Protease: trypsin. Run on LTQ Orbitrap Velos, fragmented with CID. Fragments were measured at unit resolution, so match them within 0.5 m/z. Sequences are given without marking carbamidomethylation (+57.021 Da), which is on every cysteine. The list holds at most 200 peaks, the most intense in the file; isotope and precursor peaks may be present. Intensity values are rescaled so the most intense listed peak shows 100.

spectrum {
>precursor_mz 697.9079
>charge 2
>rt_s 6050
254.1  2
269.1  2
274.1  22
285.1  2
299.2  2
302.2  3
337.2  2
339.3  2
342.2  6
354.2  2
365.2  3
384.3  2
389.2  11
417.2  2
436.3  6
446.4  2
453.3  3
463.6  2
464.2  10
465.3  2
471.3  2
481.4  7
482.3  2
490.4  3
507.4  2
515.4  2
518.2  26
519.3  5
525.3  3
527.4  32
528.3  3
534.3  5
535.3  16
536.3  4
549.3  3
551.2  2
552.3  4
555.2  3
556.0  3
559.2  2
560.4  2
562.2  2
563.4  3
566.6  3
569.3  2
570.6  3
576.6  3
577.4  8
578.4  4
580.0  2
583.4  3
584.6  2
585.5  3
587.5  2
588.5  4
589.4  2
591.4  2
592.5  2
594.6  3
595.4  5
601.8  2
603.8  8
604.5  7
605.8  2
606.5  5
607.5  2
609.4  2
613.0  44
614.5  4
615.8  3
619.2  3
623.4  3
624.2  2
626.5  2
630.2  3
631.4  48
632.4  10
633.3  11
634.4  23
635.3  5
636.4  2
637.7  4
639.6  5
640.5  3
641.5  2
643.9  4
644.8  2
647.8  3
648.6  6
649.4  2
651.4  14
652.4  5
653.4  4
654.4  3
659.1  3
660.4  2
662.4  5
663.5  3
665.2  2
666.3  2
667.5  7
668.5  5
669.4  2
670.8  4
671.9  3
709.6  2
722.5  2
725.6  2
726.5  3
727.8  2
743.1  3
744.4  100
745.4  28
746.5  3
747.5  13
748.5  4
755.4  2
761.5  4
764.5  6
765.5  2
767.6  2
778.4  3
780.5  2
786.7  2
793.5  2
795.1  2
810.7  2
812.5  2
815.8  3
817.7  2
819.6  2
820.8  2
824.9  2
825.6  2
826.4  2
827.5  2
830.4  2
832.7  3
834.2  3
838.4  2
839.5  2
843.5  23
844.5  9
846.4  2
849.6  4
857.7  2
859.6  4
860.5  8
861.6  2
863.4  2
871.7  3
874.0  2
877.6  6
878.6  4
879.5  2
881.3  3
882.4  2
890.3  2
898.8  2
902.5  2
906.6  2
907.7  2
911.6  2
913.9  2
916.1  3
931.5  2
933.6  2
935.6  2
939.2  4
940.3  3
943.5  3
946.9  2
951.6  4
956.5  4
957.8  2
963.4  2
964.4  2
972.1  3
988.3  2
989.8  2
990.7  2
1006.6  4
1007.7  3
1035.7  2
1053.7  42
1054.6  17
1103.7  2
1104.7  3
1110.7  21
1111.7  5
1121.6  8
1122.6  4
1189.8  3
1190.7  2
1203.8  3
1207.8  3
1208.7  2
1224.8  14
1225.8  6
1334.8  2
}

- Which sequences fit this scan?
  AVNGPLVILEDVR
Chance of being right: 99%

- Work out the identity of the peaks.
  y2 = 274.1 | b3 = 285.1 | b4 = 342.2 | y3 = 389.2 | y4 = 518.2 | y4 iso1 = 519.3 | y9²⁺ = 527.4 | b6-H2O = 534.3 | b6-NH3 = 535.3 | b6-NH3 iso1 = 536.3 | b6 = 552.3 | y11²⁺ = 613.0 | y5 = 631.4 | y5 iso1 = 632.4 | b7-H2O = 633.3 | b7-NH3 = 634.4 | b7-NH3 iso1 = 635.3 | b7 = 651.4 | b7 iso1 = 652.4 | y6 = 744.4 | y6 iso1 = 745.4 | b8-NH3 = 747.5 | b8-NH3 iso1 = 748.5 | b8 = 764.5 | b8 iso1 = 765.5 | y7 = 843.5 | y7 iso1 = 844.5 | b9-H2O = 859.6 | b9-NH3 = 860.5 | b9-NH3 iso1 = 861.6 | b9 = 877.6 | b9 iso1 = 878.6 | b10 = 1006.6 | y9 = 1053.7 | y9 iso1 = 1054.6 | y10 = 1110.7 | y10 iso1 = 1111.7 | b11 = 1121.6 | b11 iso1 = 1122.6 | y11 = 1224.8 | y11 iso1 = 1225.8

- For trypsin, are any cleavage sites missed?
  None present.

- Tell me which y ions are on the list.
  y2, y3, y4, y5, y6, y7, y9, y10 and y11.